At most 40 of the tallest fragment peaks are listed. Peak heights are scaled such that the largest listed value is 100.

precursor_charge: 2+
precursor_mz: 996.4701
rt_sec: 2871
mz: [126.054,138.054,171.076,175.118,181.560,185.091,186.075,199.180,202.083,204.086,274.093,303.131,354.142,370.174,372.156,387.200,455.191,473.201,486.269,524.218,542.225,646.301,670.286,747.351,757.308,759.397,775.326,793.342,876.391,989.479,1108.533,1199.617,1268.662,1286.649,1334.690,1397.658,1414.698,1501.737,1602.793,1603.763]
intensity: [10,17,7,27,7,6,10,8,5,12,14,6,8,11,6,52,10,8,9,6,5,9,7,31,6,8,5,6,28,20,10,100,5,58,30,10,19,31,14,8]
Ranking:
1) SGGSTTSQSPLLETC[+57.0215]VPDR (99%)
Modifications: carbamidomethylation on C15
Elemental formula: C80H134N24O33S
Calculated monoisotopic mass: 1990.9266 Da
Error: -0.5 ppm
Share of listed intensity explained: 70%
Backbone bonds with an ion: 13 of 18
Order not fixed by the main ion series: S1-G3, S4-T5, P10-L11, P17-D18
Assignments: 1199.617 y10+, 1286.649 y11+, 387.200 y3+, 1501.737 y13+, 747.351 y6+, 876.391 y7+, 175.118 y1+, 989.479 y8+, 1414.698 y12+, 1602.793 y14+, 370.174 y3-NH3+, 646.301 y5+, 486.269 y4+, 473.201 b6-H2O+, 372.156 b5-H2O+, 185.091 int SP, 793.342 b9+, 303.131 int SQS, 202.083 b3+, 775.326 b9-H2O+

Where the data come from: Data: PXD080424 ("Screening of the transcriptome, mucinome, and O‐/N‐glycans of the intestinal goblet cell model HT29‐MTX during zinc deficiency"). Sample: Homo sapiens. Cleaved with trypsin. Tandem mass spectra were obtained on Orbitrap Eclipse by means of HCD fragmentation.